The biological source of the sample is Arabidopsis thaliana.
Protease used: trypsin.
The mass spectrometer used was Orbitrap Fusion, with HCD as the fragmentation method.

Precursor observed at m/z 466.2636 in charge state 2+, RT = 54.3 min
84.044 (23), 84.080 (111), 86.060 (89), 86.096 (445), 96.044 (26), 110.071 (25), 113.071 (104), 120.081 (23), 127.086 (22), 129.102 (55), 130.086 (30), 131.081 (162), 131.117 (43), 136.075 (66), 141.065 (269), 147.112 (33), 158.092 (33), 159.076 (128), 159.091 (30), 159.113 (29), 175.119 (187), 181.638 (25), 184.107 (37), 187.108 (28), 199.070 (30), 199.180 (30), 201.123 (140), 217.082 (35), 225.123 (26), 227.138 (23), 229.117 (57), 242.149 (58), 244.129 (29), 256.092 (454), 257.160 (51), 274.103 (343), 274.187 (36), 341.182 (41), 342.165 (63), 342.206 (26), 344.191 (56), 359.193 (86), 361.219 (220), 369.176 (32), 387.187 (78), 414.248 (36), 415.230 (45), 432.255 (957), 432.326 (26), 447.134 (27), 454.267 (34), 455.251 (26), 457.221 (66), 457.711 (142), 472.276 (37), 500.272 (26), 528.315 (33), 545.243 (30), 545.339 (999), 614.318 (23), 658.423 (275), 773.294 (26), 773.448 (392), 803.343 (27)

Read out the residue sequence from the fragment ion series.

At charge 2+, a precursor m/z of 466.2636 gives a neutral mass of 930.513 Da.

Starting from water plus a proton (19.018), the y series reads from the C-terminus:
y1 175.119: +156.101 = R
y2 274.187: +99.068 = V
y3 361.219: +87.032 = S
y4 432.255: +71.036 = A
y5 545.339: +113.084 = L/I
y6 658.423: +113.084 = L/I
y7 773.448: +115.025 = D
The whole peptide (MH+) lies 158.07 above the last y ion, matching a gap that could be A + S, or G + T

Reading the b ions from the N-terminus, with a proton (1.007) as the start:
b2 159.076: +158.069 = a gap that could be A + S, or G + T
b3 274.103: +115.027 = D
b4 387.187: +113.084 = L/I
b5 500.272: +113.085 = L/I

Putting the steps together: (158.069 Da)DLLASVR. This is not a full sequence. L = Leu or Ile.

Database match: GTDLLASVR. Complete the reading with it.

GT weighs 158.069, for the gap of 158.069.
Total: 930.513 Da calculated, 930.513 Da from the precursor.

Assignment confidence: very high, 99%
Fragment annotation:
86.096  imm(L/I)
131.081  a2
141.065  b2-H2O
158.092  y1-NH3
159.076  b2
159.113  internal SV-CO
175.119  y1
187.108  internal SV
199.070  internal TD-H2O
201.123  internal DL-CO
217.082  internal TD
229.117  internal DL
256.092  b3-H2O
257.160  y2-NH3
274.103  b3
274.187  y2
344.191  y3-NH3
359.193  a4
361.219  y3
369.176  b4-H2O
387.187  b4
414.248  y4-H2O
415.230  y4-NH3
432.255  y4
472.276  a5
500.272  b5
528.315  y5-NH3
545.339  y5
658.423  y6
773.448  y7